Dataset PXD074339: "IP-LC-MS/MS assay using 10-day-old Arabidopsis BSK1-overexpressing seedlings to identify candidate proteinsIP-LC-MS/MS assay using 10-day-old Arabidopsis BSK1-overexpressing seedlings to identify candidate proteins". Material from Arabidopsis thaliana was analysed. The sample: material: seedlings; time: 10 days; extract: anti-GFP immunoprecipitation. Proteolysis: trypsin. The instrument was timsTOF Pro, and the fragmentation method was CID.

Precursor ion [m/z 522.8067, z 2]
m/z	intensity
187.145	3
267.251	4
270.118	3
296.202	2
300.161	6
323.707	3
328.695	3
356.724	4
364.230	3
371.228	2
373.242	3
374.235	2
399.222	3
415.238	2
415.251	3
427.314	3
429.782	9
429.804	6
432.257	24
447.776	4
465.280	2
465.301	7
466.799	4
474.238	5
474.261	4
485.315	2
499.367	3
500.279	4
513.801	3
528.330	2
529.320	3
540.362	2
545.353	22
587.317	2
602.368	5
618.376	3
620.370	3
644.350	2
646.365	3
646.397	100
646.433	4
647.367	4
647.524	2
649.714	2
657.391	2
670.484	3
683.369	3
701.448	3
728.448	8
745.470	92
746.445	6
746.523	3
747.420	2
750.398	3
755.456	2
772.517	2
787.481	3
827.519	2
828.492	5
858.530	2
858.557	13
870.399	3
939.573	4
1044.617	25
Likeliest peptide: DAIVTLKER
How sure: 0.99
Other possibilities: nothing close
PTMs: none | Elemental formula: C45H81N13O15 | Error: +1.3 ppm | Share of listed intensity explained: 68% | Bond coverage: 7 of 8 | Neutral mass: 1043.599 Da | Residues whose order the peaks leave open: E8-R9
Annotated peaks:
187.145	3	n/a
267.251	4	n/a
270.118	3	n/a
296.202	2	n/a
300.161	6	b3
323.707	3	y5 2+
328.695	3	n/a
356.724	4	n/a
364.230	3	y6-H2O 2+
371.228	2	b7 2+
373.242	3	y6 2+
374.235	2	n/a
399.222	3	b4
415.238	2	y3-NH3
415.251	3	n/a
427.314	3	n/a
429.782	9	y7 2+
429.804	6	n/a
432.257	24	y3
447.776	4	n/a
465.280	2	n/a
465.301	7	y8 2+
466.799	4	n/a
474.238	5	n/a
474.261	4	n/a
485.315	2	n/a
499.367	3	n/a
500.279	4	b5
513.801	3	precursor-H2O 2+
528.330	2	y4-NH3
529.320	3	n/a
540.362	2	n/a
545.353	22	y4
587.317	2	n/a
602.368	5	n/a
618.376	3	n/a
620.370	3	n/a
644.350	2	n/a
646.365	3	n/a
646.397	100	y5
646.433	4	n/a
647.367	4	n/a
647.524	2	n/a
649.714	2	n/a
657.391	2	n/a
670.484	3	n/a
683.369	3	n/a
701.448	3	n/a
728.448	8	y6-NH3
745.470	92	y6
746.445	6	n/a
746.523	3	n/a
747.420	2	n/a
750.398	3	n/a
755.456	2	n/a
772.517	2	n/a
787.481	3	n/a
827.519	2	n/a
828.492	5	n/a
858.530	2	y7
858.557	13	n/a
870.399	3	n/a
939.573	4	n/a
1044.617	25	precursor